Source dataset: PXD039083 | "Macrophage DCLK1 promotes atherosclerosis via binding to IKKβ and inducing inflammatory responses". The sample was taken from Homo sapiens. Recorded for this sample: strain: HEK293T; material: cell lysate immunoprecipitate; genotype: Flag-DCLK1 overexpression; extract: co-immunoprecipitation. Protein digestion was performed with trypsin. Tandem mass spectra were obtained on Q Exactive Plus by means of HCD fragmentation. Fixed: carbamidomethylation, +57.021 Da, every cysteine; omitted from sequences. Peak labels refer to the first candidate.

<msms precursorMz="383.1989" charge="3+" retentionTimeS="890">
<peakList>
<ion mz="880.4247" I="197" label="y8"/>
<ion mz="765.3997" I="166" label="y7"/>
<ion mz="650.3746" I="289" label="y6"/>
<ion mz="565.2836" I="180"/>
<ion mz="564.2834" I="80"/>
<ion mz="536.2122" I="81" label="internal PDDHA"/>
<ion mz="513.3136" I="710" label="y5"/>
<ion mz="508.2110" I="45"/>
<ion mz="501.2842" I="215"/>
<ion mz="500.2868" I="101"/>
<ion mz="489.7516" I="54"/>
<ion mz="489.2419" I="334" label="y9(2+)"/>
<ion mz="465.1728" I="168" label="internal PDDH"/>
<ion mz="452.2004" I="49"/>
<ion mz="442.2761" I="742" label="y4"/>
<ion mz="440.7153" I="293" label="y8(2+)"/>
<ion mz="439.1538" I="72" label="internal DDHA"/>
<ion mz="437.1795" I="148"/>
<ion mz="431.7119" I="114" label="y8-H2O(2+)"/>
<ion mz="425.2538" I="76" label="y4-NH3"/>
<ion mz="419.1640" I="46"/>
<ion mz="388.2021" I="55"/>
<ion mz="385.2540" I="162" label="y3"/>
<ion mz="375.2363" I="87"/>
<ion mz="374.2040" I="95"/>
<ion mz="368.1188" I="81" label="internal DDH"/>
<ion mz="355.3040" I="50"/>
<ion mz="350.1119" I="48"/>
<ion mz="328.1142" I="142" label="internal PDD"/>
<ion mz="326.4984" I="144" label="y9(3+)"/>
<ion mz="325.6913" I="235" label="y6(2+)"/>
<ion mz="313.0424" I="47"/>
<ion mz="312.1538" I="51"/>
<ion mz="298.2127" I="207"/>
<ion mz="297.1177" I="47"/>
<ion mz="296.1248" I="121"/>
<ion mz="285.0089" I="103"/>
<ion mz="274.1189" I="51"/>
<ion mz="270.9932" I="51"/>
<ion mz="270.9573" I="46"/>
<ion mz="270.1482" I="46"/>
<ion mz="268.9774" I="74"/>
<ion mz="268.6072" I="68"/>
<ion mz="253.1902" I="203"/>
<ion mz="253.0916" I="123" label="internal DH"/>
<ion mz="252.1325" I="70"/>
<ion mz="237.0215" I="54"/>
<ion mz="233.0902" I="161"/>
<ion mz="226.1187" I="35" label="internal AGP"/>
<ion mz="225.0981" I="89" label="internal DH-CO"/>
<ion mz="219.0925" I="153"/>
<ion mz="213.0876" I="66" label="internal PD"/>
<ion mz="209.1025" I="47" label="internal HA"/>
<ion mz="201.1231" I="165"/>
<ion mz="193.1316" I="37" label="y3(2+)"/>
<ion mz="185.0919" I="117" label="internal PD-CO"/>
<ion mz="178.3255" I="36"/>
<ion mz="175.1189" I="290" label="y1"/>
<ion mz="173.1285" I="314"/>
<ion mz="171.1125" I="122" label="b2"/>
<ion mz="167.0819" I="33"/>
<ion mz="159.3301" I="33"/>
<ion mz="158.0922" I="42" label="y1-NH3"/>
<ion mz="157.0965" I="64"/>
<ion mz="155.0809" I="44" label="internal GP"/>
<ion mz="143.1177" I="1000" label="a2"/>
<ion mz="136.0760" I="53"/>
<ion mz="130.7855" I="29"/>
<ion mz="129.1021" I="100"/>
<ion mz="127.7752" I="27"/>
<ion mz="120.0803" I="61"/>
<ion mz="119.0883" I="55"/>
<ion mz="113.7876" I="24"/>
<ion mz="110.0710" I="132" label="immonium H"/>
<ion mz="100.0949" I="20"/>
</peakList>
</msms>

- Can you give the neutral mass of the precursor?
  First m/z − 1.00728, then × 3: 1146.575 Da.

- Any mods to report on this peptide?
  No modification to report.

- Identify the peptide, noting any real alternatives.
  GLPDDHAGPIR
ID confidence: near certain